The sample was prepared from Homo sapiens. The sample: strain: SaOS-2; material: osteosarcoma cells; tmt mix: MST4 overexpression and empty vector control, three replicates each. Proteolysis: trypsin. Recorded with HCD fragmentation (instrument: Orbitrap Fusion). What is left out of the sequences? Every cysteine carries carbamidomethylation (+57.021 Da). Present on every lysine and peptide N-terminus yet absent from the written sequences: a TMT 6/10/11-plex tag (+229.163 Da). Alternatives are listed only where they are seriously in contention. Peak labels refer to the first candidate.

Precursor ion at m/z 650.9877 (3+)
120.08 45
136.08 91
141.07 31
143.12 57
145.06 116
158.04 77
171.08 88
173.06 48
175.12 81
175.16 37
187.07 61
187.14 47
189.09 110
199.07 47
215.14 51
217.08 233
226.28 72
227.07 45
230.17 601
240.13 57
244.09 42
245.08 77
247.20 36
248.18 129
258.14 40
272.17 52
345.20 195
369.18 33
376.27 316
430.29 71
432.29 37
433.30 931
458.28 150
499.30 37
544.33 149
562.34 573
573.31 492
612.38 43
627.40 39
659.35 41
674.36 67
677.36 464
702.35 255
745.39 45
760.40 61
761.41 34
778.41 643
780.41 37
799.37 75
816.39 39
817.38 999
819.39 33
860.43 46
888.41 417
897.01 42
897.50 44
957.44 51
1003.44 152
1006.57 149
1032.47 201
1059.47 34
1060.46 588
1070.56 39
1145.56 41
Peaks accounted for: 376.27 y1 +K | 433.30 y2 +G | 562.34 y3 +E | 677.36 y4 +D | 778.41 y5 +T | 345.20 b1 +D | 458.28 b2 +L | 573.31 b3 +D | 702.35 b4 +E | 817.38 b5 +D | 888.41 b6 +A | 1003.44 b7 +N(deam) | 1060.46 b8 +G | 544.33 y3-H2O | 659.35 y4-H2O | 760.40 y5-H2O | 799.37 b5-H2O | 430.29 a2 | 674.36 a4 | 1032.47 a8 | 145.06 int(N(deam)G-CO) | 173.06 int(N(deam)G) | 187.07 int(DA) | 187.14 int(IT-CO) | 189.09 int(TD-CO) | 199.07 int(TD-H2O) | 215.14 int(IT) | 217.08 int(TD) | 227.07 int(DE-H2O) | 244.09 int(AN(deam)G) | 245.08 int(DE) | 230.17 tag ion
Candidate sequences:
* DLDEDAN(deam)GITDEGK (99%)
Elemental formula: C75[13C]8H133N17[15N]2O34; Theoretical neutral mass: 1949.9471 Da; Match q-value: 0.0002; Species: Homo sapiens; Measured neutral mass: 1949.941 Da